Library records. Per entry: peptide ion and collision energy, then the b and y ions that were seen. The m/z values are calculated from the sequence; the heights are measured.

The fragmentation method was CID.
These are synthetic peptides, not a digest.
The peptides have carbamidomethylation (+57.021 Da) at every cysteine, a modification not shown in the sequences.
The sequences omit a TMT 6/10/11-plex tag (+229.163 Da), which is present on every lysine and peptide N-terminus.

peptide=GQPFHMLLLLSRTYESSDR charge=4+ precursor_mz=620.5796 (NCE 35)
1040.555, 2 <b7>; 1033.030, 3 <y17 2+>; 1008.551, 2 <b15 2+>; 984.504, 3 <y16 2+>; 944.029, 3 <b14 2+>
910.970, 29 <y15 2+>; 862.498, 5 <b13 2+>; 857.364, 5 <y7>; 842.440, 89 <y14 2+>; 811.974, 3 <b12 2+>
796.430, 8 <b5>; 776.920, 100 <y13 2+>; 769.066, 12 <b18 3+>; 756.316, 9 <y6>; 733.923, 6 <b11 2+>
731.709, 3 <y18 3+>; 730.724, 3 <b17 3+>; 720.378, 62 <y12 2+>; 701.713, 6 <b16 3+>; 690.407, 6 <b10 2+>
672.703, 6 <b15 3+>; 663.836, 29 <y11 2+>; 659.371, 53 <b4>; 656.672, 3 <y16 3+>; 633.865, 8 <b9 2+>
607.649, 41 <y15 3+>; 607.294, 26 <y10 2+>; 593.253, 15 <y5>; 577.323, 48 <b8 2+>; 575.334, 14 <b13 3+>
561.963, 6 <y14 3+>; 550.752, 14 <y9 2+>; 541.652, 9 <b12 3+>; 520.781, 26 <b7 2+>; 518.282, 3 <y13 3+>
512.303, 5 <b3>; 507.236, 14 <y8 2+>; 480.588, 3 <y12 3+>; 464.210, 56 <y4>; 442.893, 3 <y11 3+>
429.185, 2 <y7 2+>; 415.250, 24 <b2>; 405.198, 2 <y10 3+>; 398.719, 48 <b5 2+>; 378.662, 2 <y6 2+>
377.178, 11 <y3>; 367.504, 2 <y9 3+>; 287.192, 3 <b1>

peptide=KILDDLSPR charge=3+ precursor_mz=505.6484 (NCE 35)
928.623, 2 <b4>; 815.426, 4 <y7>; 702.342, 5 <y6>; 670.913, 15 <b8 2+>; 622.387, 28 <b7 2+>
587.315, 19 <y5>; 578.871, 8 <b6 2+>; 522.329, 100 <b5 2+>; 472.288, 67 <y4>; 464.759, 48 <y8 2+>
408.217, 1 <y7 2+>; 407.302, 10 <b3 2+>; 359.204, 3 <y3>; 351.674, 4 <y6 2+>; 350.760, 7 <b2 2+>
294.161, 8 <y5 2+>; 272.172, 4 <y2>; 175.119, 10 <y1>

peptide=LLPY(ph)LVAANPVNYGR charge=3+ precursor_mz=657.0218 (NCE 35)
1264.690, 9 <b9>; 1150.647, 8 <b8>; 1079.610, 17 <b7>; 1060.553, 2 <y10>; 1008.573, 42 <b6>
961.485, 13 <y9>; 909.505, 40 <b5>; 890.448, 40 <y8>; 819.411, 53 <y7>; 813.906, 4 <y14 2+>
796.421, 17 <b4>; 757.364, 6 <y13 2+>; 708.837, 8 <y12 2+>; 705.368, 100 <y6>; 608.315, 21 <y5>
587.322, 11 <y11 2+>; 553.391, 4 <b3>; 530.780, 8 <y10 2+>; 509.247, 32 <y4>; 481.246, 26 <y9 2+>
456.338, 13 <b2>; 445.728, 11 <y8 2+>; 410.209, 19 <y7 2+>; 395.204, 9 <y3>; 353.188, 25 <y6 2+>
343.254, 9 <b1>; 304.661, 2 <y5 2+>

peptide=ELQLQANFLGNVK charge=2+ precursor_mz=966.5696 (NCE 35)
1573.926, 21 <y12>; 1556.863, 38 <b12>; 1460.842, 23 <y11>; 1457.795, 22 <b11>; 1343.752, 13 <b10>
1332.784, 46 <y10>; 1286.731, 49 <b9>; 1219.700, 63 <y9>; 1173.646, 49 <b8>; 1091.641, 84 <y8>
1026.578, 48 <b7>; 1020.604, 57 <y7>; 912.535, 55 <b6>; 906.561, 41 <y6>; 841.498, 93 <b5>
787.467, 2 <y12 2+>; 759.493, 52 <y5>; 730.925, 14 <y11 2+>; 713.440, 59 <b4>; 646.409, 82 <y4>
600.355, 100 <b3>; 589.387, 19 <y3>; 475.344, 19 <y2>; 472.297, 33 <b2>; 376.276, 49 <y1>
359.213, 35 <b1>

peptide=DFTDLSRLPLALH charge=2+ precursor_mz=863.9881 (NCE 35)
1571.899, 42 <b12>; 1458.815, 14 <b11>; 1387.778, 6 <b10>; 1382.779, 22 <y12>; 1274.694, 2 <b9>
1235.711, 9 <y11>; 1177.641, 17 <b8>; 1134.663, 8 <y10>; 1064.557, 17 <b7>; 1019.636, 68 <y9>
908.456, 9 <b6>; 906.552, 9 <y8>; 821.424, 46 <b5>; 819.520, 21 <y7>; 786.453, 99 <b12 2+>
729.911, 55 <b11 2+>; 708.340, 100 <b4>; 694.393, 18 <b10 2+>; 691.893, 7 <y12 2+>; 663.419, 10 <y6>
637.851, 3 <b9 2+>; 618.359, 1 <y11 2+>; 593.313, 7 <b3>; 589.324, 4 <b8 2+>; 567.835, 4 <y10 2+>
550.335, 13 <y5>; 532.782, 7 <b7 2+>; 510.322, 1 <y9 2+>; 492.266, 10 <b2>; 453.282, 1 <y4>
345.197, 21 <b1>; 340.198, 4 <y3>; 269.161, 3 <y2>

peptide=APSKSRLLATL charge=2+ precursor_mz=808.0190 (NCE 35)
1314.831, 92 <y10>; 1311.851, 1 <b8>; 1217.778, 3 <y9>; 1130.746, 3 <y8>; 1085.683, 1 <b6>
929.582, 2 <b5>; 842.550, 5 <b4>; 773.488, 10 <y7>; 742.472, 47 <b10 2+>; 691.948, 28 <b9 2+>
686.456, 4 <y6>; 657.919, 100 <y10 2+>; 656.429, 32 <b8 2+>; 609.393, 1 <y9 2+>; 599.887, 14 <b7 2+>
543.345, 21 <b6 2+>; 530.355, 1 <y5>; 485.292, 1 <b3>; 343.732, 2 <y6 2+>; 301.207, 29 <b1>

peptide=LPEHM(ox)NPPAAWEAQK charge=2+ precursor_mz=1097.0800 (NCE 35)
1850.906, 9 <y14>; 1817.884, 3 <b14>; 1753.853, 3 <y13>; 1689.826, 2 <b13>; 1624.810, 6 <y12>
1618.789, 5 <b12>; 1489.746, 3 <b11>; 1487.751, 6 <y11>; 1340.716, 23 <y10>; 1303.667, 4 <b10>
1232.630, 4 <b9>; 1226.673, 100 <y9>; 1129.620, 16 <y8>; 1032.568, 8 <y7>; 967.487, 24 <b6>
961.530, 15 <y6>; 925.956, 46 <y14 2+>; 890.493, 17 <y5>; 877.430, 2 <y13 2+>; 853.444, 6 <b5>
845.416, 1 <b13 2+>; 812.909, 8 <y12 2+>; 745.377, 1 <b11 2+>; 706.409, 13 <b4>; 704.414, 10 <y4>
652.337, 1 <b10 2+>; 613.840, 4 <y9 2+>; 575.371, 15 <y3>; 569.350, 14 <b3>; 504.334, 5 <y2>
376.276, 8 <y1>; 343.254, 7 <b1>

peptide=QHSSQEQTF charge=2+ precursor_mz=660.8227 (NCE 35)
1054.511, 8 <b7>; 963.417, 2 <y8>; 926.453, 26 <b6>; 826.358, 3 <y7>; 797.410, 17 <b5>
739.326, 2 <y6>; 669.352, 6 <b4>; 582.320, 12 <b3>; 578.283, 82 <b8 2+>; 527.759, 100 <b7 2+>
524.235, 2 <y4>; 495.288, 12 <b2>; 463.730, 20 <b6 2+>; 399.209, 7 <b5 2+>; 395.193, 2 <y3>
358.229, 5 <b1>; 267.134, 3 <y2>

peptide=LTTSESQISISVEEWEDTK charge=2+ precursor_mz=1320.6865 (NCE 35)
1919.980, 10 <b15>; 1879.949, 21 <y14>; 1792.917, 10 <y13>; 1733.901, 16 <b14>; 1664.858, 44 <y12>
1604.858, 22 <b13>; 1551.774, 94 <y11>; 1475.815, 12 <b12>; 1464.742, 32 <y10>; 1376.747, 14 <b11>
1351.658, 100 <y9>; 1289.715, 49 <b10>; 1264.626, 23 <y8>; 1176.631, 47 <b9>; 1165.557, 40 <y7>
1149.563, 5 <y18 2+>; 1089.599, 87 <b8>; 1048.515, 1 <y16 2+>; 1036.515, 33 <y6>; 976.515, 80 <b7>
940.478, 1 <y14 2+>; 907.472, 31 <y5>; 848.456, 24 <b6>; 761.424, 35 <b5>; 732.875, 3 <y10 2+>
721.393, 11 <y4>; 632.382, 11 <b4>; 592.350, 19 <y3>; 545.350, 10 <b3>; 477.323, 82 <y2>
444.302, 11 <b2>; 376.276, 5 <y1>

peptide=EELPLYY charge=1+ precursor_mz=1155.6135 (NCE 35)
974.540, 100 <b6>; 811.476, 56 <b5>; 698.392, 15 <b4>; 668.365, 2 <y5>; 601.339, 99 <b3>
555.281, 5 <y4>; 488.255, 59 <b2>; 359.213, 10 <b1>

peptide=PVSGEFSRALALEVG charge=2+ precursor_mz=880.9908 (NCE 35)
1586.874, 2 <b13>; 1457.831, 2 <b12>; 1434.759, 2 <y14>; 1344.747, 2 <b11>; 1335.690, 8 <y13>
1273.710, 2 <b10>; 1248.658, 4 <y12>; 1191.637, 1 <y11>; 1089.589, 1 <b8>; 1062.594, 6 <y10>
933.488, 2 <b7>; 915.526, 2 <y9>; 846.456, 4 <b6>; 843.475, 24 <b14 2+>; 828.494, 2 <y8>
793.941, 100 <b13 2+>; 729.419, 16 <b12 2+>; 699.387, 7 <b5>; 672.393, 11 <y7>; 637.359, 7 <b10 2+>
580.817, 2 <b9 2+>; 570.345, 1 <b4>; 545.298, 4 <b8 2+>; 531.801, 1 <y10 2+>; 513.323, 3 <b3>
426.291, 4 <b2>

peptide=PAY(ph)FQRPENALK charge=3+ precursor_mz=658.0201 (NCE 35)
1072.518, 3 <b6>; 1056.636, 6 <y7>; 916.417, 17 <b5>; 900.535, 100 <y6>; 823.419, 26 <y11 2+>
803.482, 3 <y5>; 798.892, 15 <b11 2+>; 788.358, 19 <b4>; 787.900, 6 <y10 2+>; 742.350, 11 <b10 2+>
706.832, 15 <b9 2+>; 674.440, 26 <y4>; 666.385, 7 <y9 2+>; 649.810, 17 <b8 2+>; 641.290, 16 <b3>
592.851, 6 <y8 2+>; 585.289, 6 <b7 2+>; 560.397, 14 <y3>; 536.763, 76 <b6 2+>; 528.822, 16 <y7 2+>
489.360, 18 <y2>; 450.771, 4 <y6 2+>; 402.245, 1 <y5 2+>; 398.260, 7 <b2>; 376.276, 27 <y1>

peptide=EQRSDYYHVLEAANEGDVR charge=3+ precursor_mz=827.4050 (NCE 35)
1635.776, 2 <y14>; 1407.685, 3 <b9>; 1309.650, 3 <y12>; 1308.617, 1 <b8>; 1172.591, 9 <y11>
1171.558, 6 <b7>; 1153.548, 8 <b18 2+>; 1104.014, 100 <b17 2+>; 1073.522, 18 <y10>; 1061.501, 3 <y18 2+>
1017.990, 10 <b15 2+>; 1008.495, 3 <b6>; 960.438, 13 <y9>; 953.468, 6 <b14 2+>; 919.421, 1 <y16 2+>
896.447, 8 <b13 2+>; 875.905, 2 <y15 2+>; 860.928, 13 <b12 2+>; 845.431, 7 <b5>; 831.396, 3 <y8>
818.392, 15 <y14 2+>; 760.358, 31 <y7>; 736.860, 3 <y13 2+>; 730.405, 2 <b4>; 704.346, 37 <b9 2+>
689.321, 6 <y6>; 655.328, 39 <y12 2+>; 586.799, 6 <y11 2+>; 575.278, 1 <y5>; 504.751, 3 <b6 2+>
487.271, 1 <b2>; 446.236, 2 <y4>; 423.219, 12 <b5 2+>; 359.213, 3 <b1>; 274.187, 15 <y2>

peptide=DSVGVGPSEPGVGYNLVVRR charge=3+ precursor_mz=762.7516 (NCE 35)
1229.711, 3 <y11>; 1211.611, 1 <b11>; 1057.536, 39 <b9>; 1056.568, 10 <b19 2+>; 976.569, 2 <y8>
971.529, 23 <y19 2+>; 928.494, 9 <b8>; 919.547, 1 <y7>; 878.479, 13 <y17 2+>; 849.968, 3 <y16 2+>
800.434, 10 <y15 2+>; 771.923, 3 <y14 2+>; 756.484, 2 <y6>; 744.409, 12 <b6>; 723.397, 1 <y13 2+>
687.387, 18 <b5>; 679.881, 1 <y12 2+>; 615.359, 100 <y11 2+>; 588.319, 10 <b4>; 538.322, 1 <y9 2+>
531.298, 6 <b3>; 488.788, 2 <y8 2+>; 432.229, 4 <b2>; 345.197, 4 <b1>